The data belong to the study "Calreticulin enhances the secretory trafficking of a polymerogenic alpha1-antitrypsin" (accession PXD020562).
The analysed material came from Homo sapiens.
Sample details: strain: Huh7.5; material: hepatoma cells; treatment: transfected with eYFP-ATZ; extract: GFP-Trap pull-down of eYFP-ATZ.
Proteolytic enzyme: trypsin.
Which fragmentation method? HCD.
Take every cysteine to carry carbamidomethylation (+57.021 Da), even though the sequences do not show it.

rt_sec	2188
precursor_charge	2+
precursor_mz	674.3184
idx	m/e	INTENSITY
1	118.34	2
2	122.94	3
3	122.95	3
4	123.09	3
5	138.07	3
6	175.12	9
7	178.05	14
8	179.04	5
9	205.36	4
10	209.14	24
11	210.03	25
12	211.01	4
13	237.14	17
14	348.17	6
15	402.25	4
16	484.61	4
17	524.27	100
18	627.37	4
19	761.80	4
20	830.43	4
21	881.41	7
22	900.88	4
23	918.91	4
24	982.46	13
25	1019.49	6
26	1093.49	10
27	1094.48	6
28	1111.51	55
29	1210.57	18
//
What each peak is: 175.12 is y1, 209.14 is a2, 237.14 is b2, 348.17 is b3-H2O, 402.25 is y3, 881.41 is y7, 982.46 is y8, 1093.49 is y9-H2O, 1094.48 is y9-NH3, 1111.51 is y9, 1210.57 is y10
Call: HVETNSYDVQR (prob. 99%)
PTMs: none
Molecular formula: C56H86N18O21
Intensity explained: 46%
Cleavages seen: 6 of 10
Taxon: Homo sapiens
Precursor neutral mass: 1346.622 Da
Order not shown by the fragments: N5-D8, V9-Q10